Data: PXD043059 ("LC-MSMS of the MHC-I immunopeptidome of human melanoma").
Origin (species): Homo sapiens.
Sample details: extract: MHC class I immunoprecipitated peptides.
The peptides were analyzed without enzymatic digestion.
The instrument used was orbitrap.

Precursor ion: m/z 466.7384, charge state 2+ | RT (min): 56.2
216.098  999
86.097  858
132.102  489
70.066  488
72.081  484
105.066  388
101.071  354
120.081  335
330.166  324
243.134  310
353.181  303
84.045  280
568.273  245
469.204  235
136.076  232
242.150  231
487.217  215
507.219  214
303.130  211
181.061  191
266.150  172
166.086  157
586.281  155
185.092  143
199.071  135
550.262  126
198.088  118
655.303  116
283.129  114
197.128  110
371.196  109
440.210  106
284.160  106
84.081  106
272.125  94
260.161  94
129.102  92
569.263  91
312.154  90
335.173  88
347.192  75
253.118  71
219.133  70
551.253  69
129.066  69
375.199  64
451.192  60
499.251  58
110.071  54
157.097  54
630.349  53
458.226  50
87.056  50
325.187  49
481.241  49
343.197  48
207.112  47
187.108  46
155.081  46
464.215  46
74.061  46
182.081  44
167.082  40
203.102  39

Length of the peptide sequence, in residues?
Residue count: 9.

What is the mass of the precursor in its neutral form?
931.462 Da, calculated as (m/z − 1.00728) × 2.

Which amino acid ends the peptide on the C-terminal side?
Leucine or isoleucine (L/I).

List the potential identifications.
SQSPSVSQL
Estimated probability: 99%

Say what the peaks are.
70.07 is immonium P, 72.08 is immonium V, 84.05 is immonium Q-NH3, 86.10 is immonium L/I, 101.07 is immonium Q, 132.10 is y1, 157.10 is internal SP-CO, 167.08 is internal SP-H2O, 185.09 is internal SP, 187.11 is internal SV, 198.09 is b2-H2O, 199.07 is b2-NH3, 216.10 is b2, 242.15 is y2-H2O, 243.13 is y2-NH3, 260.16 is y2, 266.15 is internal PSV-H2O, 272.13 is internal SPS, 284.16 is internal PSV, 303.13 is b3, 330.17 is y3-NH3, 347.19 is y3, 458.23 is precursor-NH3(2+), 469.20 is b5-H2O, 487.22 is b5, 499.25 is internal PSVSQ, 568.27 is b6-H2O, 586.28 is b6, 630.35 is y6, 655.30 is b7-H2O

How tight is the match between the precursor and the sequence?
The error is +1.3 ppm, given a calculated m/z of 466.7378.

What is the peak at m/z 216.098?
The identity of the m/z 216.098 peak is b2: the first 2 residues (SQ), charge 1+.

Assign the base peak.
That peak, m/z 216.098, is b2: the first 2 residues (SQ), charge 1+.

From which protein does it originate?
Melanoma antigen preferentially expressed in tumors (PRAME, P78395), residues 343 to 351.